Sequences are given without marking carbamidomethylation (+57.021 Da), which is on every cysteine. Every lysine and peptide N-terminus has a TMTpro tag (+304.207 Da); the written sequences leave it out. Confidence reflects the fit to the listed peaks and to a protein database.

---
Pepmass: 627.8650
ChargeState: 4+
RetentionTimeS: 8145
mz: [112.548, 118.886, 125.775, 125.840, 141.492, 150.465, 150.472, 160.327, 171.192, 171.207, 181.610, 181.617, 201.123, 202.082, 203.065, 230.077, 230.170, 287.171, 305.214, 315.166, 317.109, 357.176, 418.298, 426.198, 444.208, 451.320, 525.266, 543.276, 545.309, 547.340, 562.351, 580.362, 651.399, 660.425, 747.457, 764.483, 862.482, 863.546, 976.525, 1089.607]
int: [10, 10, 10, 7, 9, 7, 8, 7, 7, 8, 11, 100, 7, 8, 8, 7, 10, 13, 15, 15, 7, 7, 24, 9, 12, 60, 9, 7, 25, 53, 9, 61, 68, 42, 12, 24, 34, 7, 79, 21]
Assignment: LELSDNIISGGLEVLAEK (99%)
Cleavages seen: 12 of 17 | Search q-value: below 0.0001 | Organism: Homo sapiens | Observed mass: 2507.431 Da | Stretches of unproven order: I8-E13
Peaks accounted for: 976.525 b6; 651.399 y3; 580.362 y2; 451.320 y1; 547.340 b2; 660.425 b3; 862.482 b5; 764.483 y4; 418.298 b1; 1089.607 b7; 305.214 cleaved tag; 315.166 ISGG internal; 747.457 b4; 562.351 y2-H2O; 203.065 SD internal; 202.082 SGG internal; 863.546 y5; 230.077 DN internal; 317.109 SDN internal; 201.123 LS internal; 357.176 GGLE internal

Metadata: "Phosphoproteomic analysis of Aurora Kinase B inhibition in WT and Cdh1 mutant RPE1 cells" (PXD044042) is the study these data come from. Sample: Homo sapiens. Digested with trypsin. The fragmentation method was HCD, and the measurements were made on Orbitrap Eclipse.